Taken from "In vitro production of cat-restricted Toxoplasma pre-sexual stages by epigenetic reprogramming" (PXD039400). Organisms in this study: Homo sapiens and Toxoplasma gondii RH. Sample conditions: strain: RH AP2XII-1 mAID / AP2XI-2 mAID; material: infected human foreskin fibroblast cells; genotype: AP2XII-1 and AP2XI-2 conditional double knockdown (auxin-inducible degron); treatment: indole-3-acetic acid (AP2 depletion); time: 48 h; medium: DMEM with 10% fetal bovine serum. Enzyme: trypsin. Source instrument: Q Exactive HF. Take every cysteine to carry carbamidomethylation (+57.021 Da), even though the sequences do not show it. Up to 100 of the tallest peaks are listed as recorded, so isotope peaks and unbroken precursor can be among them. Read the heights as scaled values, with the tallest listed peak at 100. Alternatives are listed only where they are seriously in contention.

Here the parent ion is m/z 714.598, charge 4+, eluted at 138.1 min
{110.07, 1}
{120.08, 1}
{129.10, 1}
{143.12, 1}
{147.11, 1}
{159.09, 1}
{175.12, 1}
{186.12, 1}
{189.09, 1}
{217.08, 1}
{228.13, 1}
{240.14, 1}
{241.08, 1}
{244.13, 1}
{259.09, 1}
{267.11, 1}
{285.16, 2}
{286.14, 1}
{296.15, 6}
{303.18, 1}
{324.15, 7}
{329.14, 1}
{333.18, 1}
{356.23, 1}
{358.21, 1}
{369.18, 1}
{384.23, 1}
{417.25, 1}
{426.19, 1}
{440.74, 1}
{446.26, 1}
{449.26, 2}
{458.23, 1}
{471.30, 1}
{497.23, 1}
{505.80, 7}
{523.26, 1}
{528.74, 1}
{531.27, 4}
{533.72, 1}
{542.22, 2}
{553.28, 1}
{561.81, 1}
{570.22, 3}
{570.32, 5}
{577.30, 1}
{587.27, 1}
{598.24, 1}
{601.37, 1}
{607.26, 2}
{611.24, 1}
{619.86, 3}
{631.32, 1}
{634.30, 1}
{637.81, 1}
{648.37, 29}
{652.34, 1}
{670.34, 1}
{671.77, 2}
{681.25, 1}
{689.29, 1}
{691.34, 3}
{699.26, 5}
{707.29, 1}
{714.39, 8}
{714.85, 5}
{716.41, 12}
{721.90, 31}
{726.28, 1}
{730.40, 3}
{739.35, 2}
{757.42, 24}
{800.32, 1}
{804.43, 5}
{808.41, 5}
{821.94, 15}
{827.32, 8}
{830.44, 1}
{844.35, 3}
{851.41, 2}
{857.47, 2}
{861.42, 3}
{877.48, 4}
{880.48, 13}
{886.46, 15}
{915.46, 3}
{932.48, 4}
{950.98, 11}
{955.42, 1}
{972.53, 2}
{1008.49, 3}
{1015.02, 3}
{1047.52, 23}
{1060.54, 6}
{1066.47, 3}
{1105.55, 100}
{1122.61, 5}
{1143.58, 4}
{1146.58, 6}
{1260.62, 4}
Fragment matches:
175.12 y1 +R
531.27 y5
449.26 y8++ +PLR
505.80 y9++ +L
570.32 y10++ +E
619.86 y11++ +V
648.37 y12++ +G
721.90 y13++ +F
757.42 y14++ +A
821.94 y15++ +E
886.46 y16++ +E
950.98 y17++ +E
1015.02 y18++ +K
1143.58 y20++ +EQ
808.41 y21+++ +H
217.08 b2 +TD
570.22 b5 +SEH
699.26 b6 +E
827.32 b7 +Q
955.42 b8 +K
607.26 b10++ +EE
671.77 b11++ +E
707.29 b12++ +A
880.48 y8-NH3
440.74 y8-NH3++
1122.61 y10-NH3
561.81 y10-NH3++
681.25 b6-H2O
533.72 b9-H2O++
189.09 a2
542.22 a5
241.08 internal EE-H2O
259.09 internal EE
267.11 internal EH
286.14 internal GVE
523.26 internal HEQK
110.07 H immonium
120.08 F immonium
Possible identities:
1. TDSEHEQKEEEAFGVELPLRPGMAR, confident
Molecular formula: C121H191N35O43S; Share of listed intensity explained: 46%; Bond coverage: 17 of 24; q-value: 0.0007; Source protein: threonine--tRNA ligase (BN1205_007520, B9Q2S1); Residues whose order the peaks leave open: T1-D2, S3-E4, P18-R20, P21-A24